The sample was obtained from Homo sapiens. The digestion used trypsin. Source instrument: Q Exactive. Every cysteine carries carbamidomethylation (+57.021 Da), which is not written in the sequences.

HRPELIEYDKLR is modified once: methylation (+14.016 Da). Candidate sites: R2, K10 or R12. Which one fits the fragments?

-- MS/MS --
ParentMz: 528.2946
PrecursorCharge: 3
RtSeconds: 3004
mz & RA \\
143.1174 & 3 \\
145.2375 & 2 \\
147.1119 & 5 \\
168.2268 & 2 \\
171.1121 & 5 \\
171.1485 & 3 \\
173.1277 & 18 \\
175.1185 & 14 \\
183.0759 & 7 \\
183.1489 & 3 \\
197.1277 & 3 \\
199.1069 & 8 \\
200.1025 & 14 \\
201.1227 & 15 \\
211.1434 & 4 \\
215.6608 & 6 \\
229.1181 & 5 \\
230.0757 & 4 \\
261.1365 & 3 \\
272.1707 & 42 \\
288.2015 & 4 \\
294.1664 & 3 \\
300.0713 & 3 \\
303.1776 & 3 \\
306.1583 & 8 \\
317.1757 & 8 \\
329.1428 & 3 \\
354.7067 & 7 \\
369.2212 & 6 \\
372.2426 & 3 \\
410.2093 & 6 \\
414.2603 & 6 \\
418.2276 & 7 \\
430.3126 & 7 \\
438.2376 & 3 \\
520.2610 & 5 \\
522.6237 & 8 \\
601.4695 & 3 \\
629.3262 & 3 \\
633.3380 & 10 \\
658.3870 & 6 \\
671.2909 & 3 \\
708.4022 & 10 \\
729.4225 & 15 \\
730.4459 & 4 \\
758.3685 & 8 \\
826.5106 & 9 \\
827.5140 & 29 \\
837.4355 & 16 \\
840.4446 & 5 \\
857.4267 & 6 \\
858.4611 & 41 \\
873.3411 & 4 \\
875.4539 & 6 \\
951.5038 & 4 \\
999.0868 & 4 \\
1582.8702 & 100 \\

The modification is assigned to K10: HRPELIEYDK(+14.02)LR. y1 at 175.1185 and y2 at 288.2015 will fit K10 but will not fit R12. K10 fits b5 at 633.3380, y5 at 708.4022 and y6 at 837.4355; the alternative, R2, fails to.

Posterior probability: 0.90
Peak annotations: y1 (175.1185), y2 (288.2015), y3 (430.3126), y3^2+ (215.6608), y5 (708.4022), y5^2+ (354.7067), y6 (837.4355), b2 (294.1664), b4 (520.2610), b5 (633.3380), b5^2+ (317.1757), b7^2+ (438.2376), p-NH3^3+ (522.6237), p (1582.8702)